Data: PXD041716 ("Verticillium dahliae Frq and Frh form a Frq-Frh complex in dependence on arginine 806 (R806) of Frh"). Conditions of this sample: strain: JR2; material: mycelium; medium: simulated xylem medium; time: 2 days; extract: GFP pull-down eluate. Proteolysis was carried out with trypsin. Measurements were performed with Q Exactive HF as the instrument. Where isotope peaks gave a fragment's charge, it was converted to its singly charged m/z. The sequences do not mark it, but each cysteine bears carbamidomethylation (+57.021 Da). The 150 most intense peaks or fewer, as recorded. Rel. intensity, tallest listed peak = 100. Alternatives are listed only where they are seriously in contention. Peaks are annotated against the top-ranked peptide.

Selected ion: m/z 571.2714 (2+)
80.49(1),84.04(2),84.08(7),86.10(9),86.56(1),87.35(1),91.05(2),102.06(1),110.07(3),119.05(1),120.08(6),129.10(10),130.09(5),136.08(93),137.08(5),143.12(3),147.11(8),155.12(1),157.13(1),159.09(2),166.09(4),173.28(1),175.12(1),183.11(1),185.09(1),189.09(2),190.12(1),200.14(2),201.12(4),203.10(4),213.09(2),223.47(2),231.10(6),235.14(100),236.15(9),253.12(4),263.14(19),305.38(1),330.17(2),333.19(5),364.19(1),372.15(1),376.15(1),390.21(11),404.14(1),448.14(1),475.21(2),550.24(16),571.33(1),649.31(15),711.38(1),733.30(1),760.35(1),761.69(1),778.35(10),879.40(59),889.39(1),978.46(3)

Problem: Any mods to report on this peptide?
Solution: None to report.

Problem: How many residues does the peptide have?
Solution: It has 9 residues.

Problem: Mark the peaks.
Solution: 147.11 y1 +K, 333.19 y2 +W, 390.21 y3 +G, 550.24 y4 +C, 649.31 y5 +V, 778.35 y6 +E, 879.40 y7 +T, 263.14 b2 +YV, 364.19 b3 +T, 129.10 y1-H2O, 130.09 y1-NH3, 760.35 y6-H2O, 235.14 a2, 183.11 internal VT-H2O, 201.12 internal VT, 203.10 internal TE-CO, 213.09 internal TE-H2O, 231.10 internal TE, 330.17 internal VTE, 404.14 internal CGW, 84.04 imm E-H2O, 84.08 imm K-NH3, 102.06 imm E, 136.08 imm Y, 159.09 imm W, 137.08 imm Y 13C, 236.15 a2 13C

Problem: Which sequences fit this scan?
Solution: YVTEVCGWK [0.99]

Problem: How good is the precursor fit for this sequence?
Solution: Theory gives m/z 571.2710; the error is then +0.8 ppm.

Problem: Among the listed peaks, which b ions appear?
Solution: b2 and b3.

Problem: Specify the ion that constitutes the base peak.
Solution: mz=235.14; ion=a2; description=the first 2 residues (YV), charge 1+, minus CO